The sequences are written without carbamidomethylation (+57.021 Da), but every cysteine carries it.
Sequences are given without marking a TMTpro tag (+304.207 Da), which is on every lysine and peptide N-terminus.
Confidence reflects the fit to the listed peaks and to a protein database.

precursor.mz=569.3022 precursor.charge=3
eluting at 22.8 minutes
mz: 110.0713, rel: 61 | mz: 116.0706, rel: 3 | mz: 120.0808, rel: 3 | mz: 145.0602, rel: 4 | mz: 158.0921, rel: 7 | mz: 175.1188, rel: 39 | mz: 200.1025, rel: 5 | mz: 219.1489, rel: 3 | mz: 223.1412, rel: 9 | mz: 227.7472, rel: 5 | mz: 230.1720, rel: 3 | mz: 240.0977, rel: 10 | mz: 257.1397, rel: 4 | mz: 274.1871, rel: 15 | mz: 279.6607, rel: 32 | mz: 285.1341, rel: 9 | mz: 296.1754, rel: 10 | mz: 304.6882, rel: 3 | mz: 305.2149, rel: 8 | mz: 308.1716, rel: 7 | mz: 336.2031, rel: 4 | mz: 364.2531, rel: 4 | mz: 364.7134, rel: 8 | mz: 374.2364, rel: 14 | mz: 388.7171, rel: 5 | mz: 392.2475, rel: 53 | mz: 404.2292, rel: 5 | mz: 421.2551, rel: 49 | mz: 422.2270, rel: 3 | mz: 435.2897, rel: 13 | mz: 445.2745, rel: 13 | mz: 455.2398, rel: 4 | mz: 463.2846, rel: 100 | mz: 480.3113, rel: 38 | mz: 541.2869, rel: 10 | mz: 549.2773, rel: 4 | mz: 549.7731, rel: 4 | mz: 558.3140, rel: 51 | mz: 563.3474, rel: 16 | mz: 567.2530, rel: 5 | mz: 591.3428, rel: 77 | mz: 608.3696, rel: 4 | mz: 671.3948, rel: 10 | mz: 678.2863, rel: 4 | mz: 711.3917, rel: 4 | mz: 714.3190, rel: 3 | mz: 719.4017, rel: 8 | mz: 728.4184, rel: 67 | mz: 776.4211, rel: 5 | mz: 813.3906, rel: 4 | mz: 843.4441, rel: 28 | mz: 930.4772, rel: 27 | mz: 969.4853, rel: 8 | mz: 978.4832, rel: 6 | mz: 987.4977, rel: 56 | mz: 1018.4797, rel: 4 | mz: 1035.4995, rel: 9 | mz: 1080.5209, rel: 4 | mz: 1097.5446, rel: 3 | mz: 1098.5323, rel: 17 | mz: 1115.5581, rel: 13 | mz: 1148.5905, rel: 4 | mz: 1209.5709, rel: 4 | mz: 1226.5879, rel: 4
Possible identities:
1. SAQQGSDGLHFVR, probability 0.99
Mass error: -1.2 ppm | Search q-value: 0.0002 | Order not fixed by the main ion series: none
Ions assigned: y_1 (175.1188) | y_2 (274.1871) | y_3 (421.2551) | y_4 (558.3140) | y_4²⁺ (279.6607) | y_5 (671.3948) | y_5²⁺ (336.2031) | y_6 (728.4184) | y_6²⁺ (364.7134) | y_7 (843.4441) | y_7²⁺ (422.2270) | y_8 (930.4772) | y_9 (987.4977) | y_10 (1115.5581) | b_1 (392.2475) | b_2 (463.2846) | b_3 (591.3428) | b_4 (719.4017) | b_5 (776.4211) | b_7 (978.4832) | b_8 (1035.4995) | b_9 (1148.5905) | y_1-NH3 (158.0921) | y_3-NH3 (404.2292) | y_4-NH3 (541.2869) | y_6-NH3 (711.3917) | y_9-H2O (969.4853) | y_10-H2O (1097.5446) | y_10-NH3 (1098.5323) | y_10-H2O²⁺ (549.2773) | y_10-NH3²⁺ (549.7731) | y_11-NH3 (1226.5879) | b_2-H2O (445.2745) | b_8-NH3 (1018.4797) | a_1 (364.2531) | a_2 (435.2897) | a_3 (563.3474) | int GS (145.0602) | int AQ (200.1025) | int HF-CO (257.1397) | int HF (285.1341) | int GLH (308.1716) | int GLHF (455.2398) | imm H (110.0713) | imm F (120.0808) | cleaved tag (305.2149)

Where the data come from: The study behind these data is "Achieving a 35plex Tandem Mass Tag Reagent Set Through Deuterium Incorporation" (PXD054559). The sample was obtained from Homo sapiens. Sample details: material: cells. Enzymatic digestion was performed using trypsin. Fragmentation: HCD.